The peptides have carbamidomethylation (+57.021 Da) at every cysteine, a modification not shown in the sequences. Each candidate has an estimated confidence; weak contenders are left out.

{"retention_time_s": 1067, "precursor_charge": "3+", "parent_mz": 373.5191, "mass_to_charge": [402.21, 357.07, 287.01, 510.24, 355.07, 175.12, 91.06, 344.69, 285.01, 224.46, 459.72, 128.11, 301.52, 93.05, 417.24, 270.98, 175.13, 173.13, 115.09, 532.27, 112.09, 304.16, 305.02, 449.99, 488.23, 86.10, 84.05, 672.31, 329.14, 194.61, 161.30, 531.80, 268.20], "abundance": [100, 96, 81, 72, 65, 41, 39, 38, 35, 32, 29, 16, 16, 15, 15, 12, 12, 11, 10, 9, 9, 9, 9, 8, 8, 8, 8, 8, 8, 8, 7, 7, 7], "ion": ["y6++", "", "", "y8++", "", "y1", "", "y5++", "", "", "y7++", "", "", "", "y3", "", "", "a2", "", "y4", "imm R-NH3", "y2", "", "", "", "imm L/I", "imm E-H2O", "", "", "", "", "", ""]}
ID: VTDDRDLER (confidence 0.99)
Modifications: none; Elemental formula: C44H75N15O19; Precursor mass error: -0.8 ppm; Intensity explained: 41%; Backbone bonds with an ion: 8 of 8; Measured neutral mass: 1117.535 Da; Residues whose order the peaks leave open: none

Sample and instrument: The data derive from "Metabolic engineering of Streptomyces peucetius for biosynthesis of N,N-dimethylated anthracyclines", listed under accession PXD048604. Biological source: Streptomyces peucetius subsp. caesius. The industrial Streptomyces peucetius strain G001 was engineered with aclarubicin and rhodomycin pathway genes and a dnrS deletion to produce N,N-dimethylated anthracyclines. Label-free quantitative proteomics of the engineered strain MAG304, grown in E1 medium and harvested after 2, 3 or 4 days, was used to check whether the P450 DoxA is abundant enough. The enzyme used for digestion was trypsin. Spectra from Q Exactive HF, fragmentation method HCD.